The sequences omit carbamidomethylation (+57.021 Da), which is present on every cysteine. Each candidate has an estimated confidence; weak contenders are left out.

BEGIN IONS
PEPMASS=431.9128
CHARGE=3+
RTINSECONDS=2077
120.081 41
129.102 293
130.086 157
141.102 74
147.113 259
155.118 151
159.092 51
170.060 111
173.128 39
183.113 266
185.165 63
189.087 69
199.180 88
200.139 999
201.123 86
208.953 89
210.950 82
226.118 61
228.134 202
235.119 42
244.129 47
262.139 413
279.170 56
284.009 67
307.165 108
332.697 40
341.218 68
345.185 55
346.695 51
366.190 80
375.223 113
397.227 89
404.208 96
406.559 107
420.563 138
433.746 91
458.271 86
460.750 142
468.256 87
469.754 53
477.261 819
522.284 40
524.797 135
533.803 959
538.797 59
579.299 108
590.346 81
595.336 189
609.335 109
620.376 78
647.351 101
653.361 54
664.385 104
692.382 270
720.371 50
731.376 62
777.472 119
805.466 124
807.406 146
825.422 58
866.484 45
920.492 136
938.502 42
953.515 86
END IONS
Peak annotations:
147.113 → y1
262.139 → y2
375.223 → y3
609.335 → y5
866.484 → y7
433.746 → y7++
953.515 → y8
477.261 → y8++
533.803 → y9++
590.346 → y10++
228.134 → b2
341.218 → b3
129.102 → y1-H2O
130.086 → y1-NH3
244.129 → y2-H2O
468.256 → y8-H2O++
524.797 → y9-H2O++
200.139 → a2
173.128 → int LS-CO
183.113 → int LS-H2O
189.087 → int ST
201.123 → int LS
235.119 → int PH
345.185 → int STR
458.271 → int LSTR
First choice: NLLSTRPHIDK (99%)
Modifications: none
Calculated monoisotopic mass: 1292.7201 Da
Error: -2.7 ppm
Intensity explained: 61%
Backbone bonds with an ion: 8 of 10
Neutral mass: 1292.717 Da

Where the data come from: The specimen is from Homo sapiens. For digestion, trypsin was used. Peptides were fragmented with HCD.